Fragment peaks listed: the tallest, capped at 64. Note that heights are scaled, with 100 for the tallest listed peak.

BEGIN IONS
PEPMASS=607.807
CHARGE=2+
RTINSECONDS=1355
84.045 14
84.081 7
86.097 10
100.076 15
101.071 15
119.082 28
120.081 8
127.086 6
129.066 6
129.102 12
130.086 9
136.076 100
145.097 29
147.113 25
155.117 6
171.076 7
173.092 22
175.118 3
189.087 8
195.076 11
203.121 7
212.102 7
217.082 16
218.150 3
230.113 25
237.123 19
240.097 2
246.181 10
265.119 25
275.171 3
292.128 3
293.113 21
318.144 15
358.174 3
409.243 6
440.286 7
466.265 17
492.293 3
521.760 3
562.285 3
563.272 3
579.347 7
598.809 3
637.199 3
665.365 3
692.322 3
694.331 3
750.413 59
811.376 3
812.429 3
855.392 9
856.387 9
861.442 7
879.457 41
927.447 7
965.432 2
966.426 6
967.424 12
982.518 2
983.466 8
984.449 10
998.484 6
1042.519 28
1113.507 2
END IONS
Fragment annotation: y1 147.113 | y2 246.181 | y3 409.243 | y4 466.265 | y5 579.347 | y7 750.413 | y8 879.457 | y9 1042.519 | y9 2+ 521.760 | b2 173.092 | y1-H2O 129.102 | y1-NH3 130.086 | y8-H2O 861.442 | b3-H2O 318.144 | a2 145.097 | int TY-CO 237.123 | int TY 265.119 | int YE 293.113 | E-H2O immonium 84.045 | K-NH3 immonium 84.081 | L/I immonium 86.097 | Y immonium 136.076
Possible sequences:
- ATYEGNIGYVK (99%)
Modified residues: none | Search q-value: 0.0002 | From protein: Beta-glucuronidase (NEZAVI_LOCUS7816, A0A9P0MPG5) | Taxon: Nezara viridula | Measured neutral mass: 1213.599 Da

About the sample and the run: Sample from Nezara viridula. Sample details: material: salivary glands; sex and stage: mature female; extract: soluble protein extract, trypsin digest. The peptides result from digestion with trypsin. The peptides were measured on Q Exactive Plus.